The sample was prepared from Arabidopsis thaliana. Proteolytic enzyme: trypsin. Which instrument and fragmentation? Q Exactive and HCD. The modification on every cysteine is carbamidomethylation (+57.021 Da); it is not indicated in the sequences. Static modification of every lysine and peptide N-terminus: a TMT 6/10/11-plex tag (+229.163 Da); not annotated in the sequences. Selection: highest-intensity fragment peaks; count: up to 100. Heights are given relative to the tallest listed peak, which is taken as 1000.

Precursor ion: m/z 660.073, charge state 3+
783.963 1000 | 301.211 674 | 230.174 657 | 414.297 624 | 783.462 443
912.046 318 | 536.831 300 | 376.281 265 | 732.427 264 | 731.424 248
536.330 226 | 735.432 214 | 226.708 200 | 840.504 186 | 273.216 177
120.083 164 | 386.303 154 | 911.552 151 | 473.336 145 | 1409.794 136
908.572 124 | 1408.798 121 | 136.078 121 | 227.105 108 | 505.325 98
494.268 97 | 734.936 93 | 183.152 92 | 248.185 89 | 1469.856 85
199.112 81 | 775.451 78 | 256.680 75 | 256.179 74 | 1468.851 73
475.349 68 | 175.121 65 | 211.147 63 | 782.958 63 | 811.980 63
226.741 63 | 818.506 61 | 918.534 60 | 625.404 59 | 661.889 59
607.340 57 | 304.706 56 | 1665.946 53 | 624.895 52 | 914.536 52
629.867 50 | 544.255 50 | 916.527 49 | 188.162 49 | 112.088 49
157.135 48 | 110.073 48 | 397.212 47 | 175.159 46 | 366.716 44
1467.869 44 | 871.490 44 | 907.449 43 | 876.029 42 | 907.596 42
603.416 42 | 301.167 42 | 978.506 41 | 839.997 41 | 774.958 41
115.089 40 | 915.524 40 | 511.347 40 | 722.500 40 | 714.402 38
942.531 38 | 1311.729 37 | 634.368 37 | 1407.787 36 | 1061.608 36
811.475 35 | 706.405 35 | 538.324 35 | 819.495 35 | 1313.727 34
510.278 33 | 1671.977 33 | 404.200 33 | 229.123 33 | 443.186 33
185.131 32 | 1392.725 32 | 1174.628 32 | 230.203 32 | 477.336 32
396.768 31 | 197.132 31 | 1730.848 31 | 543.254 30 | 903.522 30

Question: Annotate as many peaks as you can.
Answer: [(376.281, "y1 +K"), (505.325, "y2 +E"), (634.368, "y3 +E"), (731.424, "y4 +P"), (536.330, "y7(2+) +LAR"), (1467.869, "y11"), (782.958, "y12(2+) +P"), (301.211, "b1 +A"), (414.297, "b2 +L"), (511.347, "b3 +P"), (714.402, "y4-NH3"), (273.216, "a1"), (386.303, "a2"), (397.212, "PLAD internal"), (494.268, "PPLAD internal"), (112.088, "imm. R-NH3"), (230.174, "intact tag"), (536.831, "y7(2+) M+1"), (1468.851, "y11 M+1"), (1469.856, "y11 M+2")]

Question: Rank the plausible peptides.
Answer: ALPPLADLARPEEK
How sure: 0.99
Other candidates: none in contention